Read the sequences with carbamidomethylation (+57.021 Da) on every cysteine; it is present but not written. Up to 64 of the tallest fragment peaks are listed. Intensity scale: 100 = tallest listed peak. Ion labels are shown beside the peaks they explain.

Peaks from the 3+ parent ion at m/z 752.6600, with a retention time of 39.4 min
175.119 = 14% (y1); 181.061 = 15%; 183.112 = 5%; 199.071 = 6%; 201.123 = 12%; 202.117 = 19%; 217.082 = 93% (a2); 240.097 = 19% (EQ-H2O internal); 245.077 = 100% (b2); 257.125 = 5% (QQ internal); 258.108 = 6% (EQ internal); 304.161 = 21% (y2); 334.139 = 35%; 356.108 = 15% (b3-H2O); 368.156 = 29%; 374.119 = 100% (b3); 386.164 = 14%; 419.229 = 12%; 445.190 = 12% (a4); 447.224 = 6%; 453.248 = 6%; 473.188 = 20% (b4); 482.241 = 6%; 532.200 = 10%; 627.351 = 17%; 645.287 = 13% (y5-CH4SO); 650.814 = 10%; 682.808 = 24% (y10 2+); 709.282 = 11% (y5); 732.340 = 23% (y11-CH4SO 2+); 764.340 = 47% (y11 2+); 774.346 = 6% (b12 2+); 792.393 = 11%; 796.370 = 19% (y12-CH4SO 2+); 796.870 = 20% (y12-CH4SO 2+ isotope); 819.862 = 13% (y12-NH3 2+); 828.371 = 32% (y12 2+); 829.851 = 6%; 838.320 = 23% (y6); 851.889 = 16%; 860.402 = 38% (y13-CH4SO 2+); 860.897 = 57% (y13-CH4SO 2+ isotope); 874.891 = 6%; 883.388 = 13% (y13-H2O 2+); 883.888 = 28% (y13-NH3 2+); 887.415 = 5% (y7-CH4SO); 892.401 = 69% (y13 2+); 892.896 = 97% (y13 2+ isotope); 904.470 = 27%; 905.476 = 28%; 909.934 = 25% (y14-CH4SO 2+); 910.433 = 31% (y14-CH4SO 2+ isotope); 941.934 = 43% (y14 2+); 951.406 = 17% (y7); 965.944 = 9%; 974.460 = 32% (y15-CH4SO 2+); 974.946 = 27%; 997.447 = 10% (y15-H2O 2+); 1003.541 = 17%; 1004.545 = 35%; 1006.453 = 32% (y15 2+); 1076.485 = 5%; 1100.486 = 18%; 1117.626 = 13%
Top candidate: DEEVQQYREQLEEM(ox)EER
Assignment confidence: 99%
Calculated mass: 2254.9648 Da | Precursor error: -2.9 ppm | Intensity explained: 73% | Protein match: Syncoilin (SYNC, Q9H7C4) | Residues: 404-420 | Protein's organism: Homo sapiens | Observed mass: 2254.958 Da

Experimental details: In terms of species, the sample is from Homo sapiens. Proteins were cut into peptides with trypsin. The fragments were produced by HCD.